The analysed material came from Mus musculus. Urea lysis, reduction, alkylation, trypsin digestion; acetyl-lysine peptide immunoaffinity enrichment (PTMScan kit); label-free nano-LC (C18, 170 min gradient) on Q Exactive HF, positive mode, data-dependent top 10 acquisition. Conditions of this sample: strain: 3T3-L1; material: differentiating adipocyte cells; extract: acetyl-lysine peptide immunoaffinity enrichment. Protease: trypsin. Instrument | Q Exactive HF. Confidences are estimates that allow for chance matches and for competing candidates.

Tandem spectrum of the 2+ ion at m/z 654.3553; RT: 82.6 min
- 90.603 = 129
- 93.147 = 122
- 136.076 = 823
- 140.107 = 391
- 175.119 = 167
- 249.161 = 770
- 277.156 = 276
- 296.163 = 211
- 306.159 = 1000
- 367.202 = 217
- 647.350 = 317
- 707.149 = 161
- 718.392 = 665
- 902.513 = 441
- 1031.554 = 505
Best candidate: YLEK(+56.03)ALLDMR 90%
Mods: propionylation on K4
Elemental formula: C59H98N14O17S
Calculated mass: 1306.6955 Da
Matched intensity: 80%
Protein match: Carnitine O-acetyltransferase (Crat, P47934)
Precursor neutral mass: 1306.696 Da
Specificity: one end was not made by the enzyme
Order not fixed by the main ion series: Y1-L2, L6-D8
Explained peaks: 136.076 (imm(Y)); 175.119 (y1); 249.161 (a2); 277.156 (b2); 306.159 (y2); 647.350 (y5); 718.392 (y6); 902.513 (y7); 1031.554 (y8)